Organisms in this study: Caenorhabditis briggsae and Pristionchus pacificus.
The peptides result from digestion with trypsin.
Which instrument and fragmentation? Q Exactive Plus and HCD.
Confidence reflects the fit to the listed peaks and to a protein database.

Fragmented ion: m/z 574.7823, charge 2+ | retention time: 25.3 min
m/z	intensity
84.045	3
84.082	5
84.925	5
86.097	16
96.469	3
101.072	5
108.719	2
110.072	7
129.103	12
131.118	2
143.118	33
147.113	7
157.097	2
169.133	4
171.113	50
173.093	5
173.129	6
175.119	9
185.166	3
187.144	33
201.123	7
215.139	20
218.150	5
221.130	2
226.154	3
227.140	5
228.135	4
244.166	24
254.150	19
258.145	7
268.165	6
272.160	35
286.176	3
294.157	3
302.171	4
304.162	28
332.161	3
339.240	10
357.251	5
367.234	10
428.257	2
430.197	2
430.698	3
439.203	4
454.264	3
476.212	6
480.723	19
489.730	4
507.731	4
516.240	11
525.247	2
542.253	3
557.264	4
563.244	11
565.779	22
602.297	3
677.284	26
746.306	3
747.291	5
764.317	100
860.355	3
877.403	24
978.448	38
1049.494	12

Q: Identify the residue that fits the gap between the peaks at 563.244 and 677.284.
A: The difference is 114.040, which corresponds to asparagine (N), residue mass 114.043.

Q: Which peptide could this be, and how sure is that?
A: VATLSNSGDER (99%)

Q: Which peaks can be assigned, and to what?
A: 764.317 = y7+; 171.113 = b2+; 978.448 = y9+; 272.160 = b3+; 187.144 = int TL-CO; 143.118 = a2+; 304.162 = y2+; 677.284 = y6+; 244.166 = a3+; 877.403 = y8+; 565.779 = parent-H2O++; 215.139 = int TL; 254.150 = b3-H2O+; 480.723 = y9-H2O++; 86.097 = imm. L/I; 1049.494 = y10+; 563.244 = y5+; 516.240 = y10-H2O++; 367.234 = b4-H2O+; 175.119 = y1+; 201.123 = int LS; 268.165 = int ATL-H2O; 173.129 = int LS-CO; 476.212 = y4+; 747.291 = y7-NH3+; 173.093 = int AT; 489.730 = y9++; 439.203 = y8++; 302.171 = int TLS; 746.306 = y7-H2O+; 84.045 = imm. E-H2O; 286.176 = int ATL; 454.264 = b5-H2O+; 430.698 = y8-H2O++ isotope; 430.197 = y8-H2O++; 525.247 = y10++

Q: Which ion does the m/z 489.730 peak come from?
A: The peak at m/z 489.730 belongs to y9++, i.e. the last 9 residues (TLSNSGDER), charge 2+.

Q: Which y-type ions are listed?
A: y1, y2, y4, y5, y6, y7, y8, y9 and y10.

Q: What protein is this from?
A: Uncharacterized protein (WBGene00108550, A0A2A6BPL4, Pristionchus pacificus), residues 506 to 516.

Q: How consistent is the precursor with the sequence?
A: The mass error is +2.7 ppm, as the calculated m/z is 574.7807.